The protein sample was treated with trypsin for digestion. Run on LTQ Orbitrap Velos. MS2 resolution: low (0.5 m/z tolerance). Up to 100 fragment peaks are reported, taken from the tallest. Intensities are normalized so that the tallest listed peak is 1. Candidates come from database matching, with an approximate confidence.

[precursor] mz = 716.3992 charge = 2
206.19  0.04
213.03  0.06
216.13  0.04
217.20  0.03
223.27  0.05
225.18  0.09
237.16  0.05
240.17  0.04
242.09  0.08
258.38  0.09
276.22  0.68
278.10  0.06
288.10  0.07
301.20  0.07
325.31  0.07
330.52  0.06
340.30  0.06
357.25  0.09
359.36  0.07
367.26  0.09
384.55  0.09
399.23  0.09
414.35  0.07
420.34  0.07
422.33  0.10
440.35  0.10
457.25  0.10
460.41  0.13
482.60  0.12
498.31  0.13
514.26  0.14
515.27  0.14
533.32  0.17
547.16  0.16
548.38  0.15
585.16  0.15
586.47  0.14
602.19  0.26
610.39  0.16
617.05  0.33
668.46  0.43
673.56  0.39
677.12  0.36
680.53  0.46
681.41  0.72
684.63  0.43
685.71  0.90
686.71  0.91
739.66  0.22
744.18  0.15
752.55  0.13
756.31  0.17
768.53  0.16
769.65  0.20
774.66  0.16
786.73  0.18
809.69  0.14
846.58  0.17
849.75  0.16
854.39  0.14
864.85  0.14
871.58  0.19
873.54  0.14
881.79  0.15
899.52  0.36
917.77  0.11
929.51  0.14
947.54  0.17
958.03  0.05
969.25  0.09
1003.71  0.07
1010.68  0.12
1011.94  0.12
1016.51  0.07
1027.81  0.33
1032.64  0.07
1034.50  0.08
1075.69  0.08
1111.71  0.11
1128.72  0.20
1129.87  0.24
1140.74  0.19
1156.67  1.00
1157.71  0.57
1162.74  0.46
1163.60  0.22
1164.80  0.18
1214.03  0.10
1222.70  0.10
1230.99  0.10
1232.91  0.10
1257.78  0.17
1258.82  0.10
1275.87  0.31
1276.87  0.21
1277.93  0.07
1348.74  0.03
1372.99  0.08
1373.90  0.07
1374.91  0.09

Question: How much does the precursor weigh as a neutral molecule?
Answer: 1430.784 Da, the result of (m/z minus 1.00728) times 2.

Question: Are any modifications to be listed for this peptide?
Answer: No, none to report.

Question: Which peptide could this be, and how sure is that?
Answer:
- RLSGATVTIQETR (prob. 0.99)

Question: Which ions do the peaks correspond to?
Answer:
- y2, 276.22
- b3-NH3, 340.30
- b3, 357.25
- b4, 414.35
- y4, 533.32
- b6, 586.47
- b7-NH3, 668.46
- b7, 685.71
- b8-H2O, 768.53
- b8, 786.73
- y7, 846.58
- b9-H2O, 881.79
- b9, 899.52
- y8, 947.54
- b10-NH3, 1010.68
- b10, 1027.81
- y10, 1075.69
- b11, 1156.67
- b11 isotope, 1157.71
- y11, 1162.74
- y11 isotope, 1163.60
- b12, 1257.78
- b12 isotope, 1258.82
- y12, 1275.87
- y12 isotope, 1276.87

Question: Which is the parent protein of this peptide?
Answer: Flowering locus K homology domain (FLK, Q9SR13), residues 485 to 497; number of other genes with the same peptide: 4.

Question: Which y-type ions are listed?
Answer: y2, y4, y7, y8, y10, y11 and y12.

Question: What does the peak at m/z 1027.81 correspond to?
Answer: At m/z 1027.81: b10, corresponding to the first 10 residues (RLSGATVTIQ), charge 1+.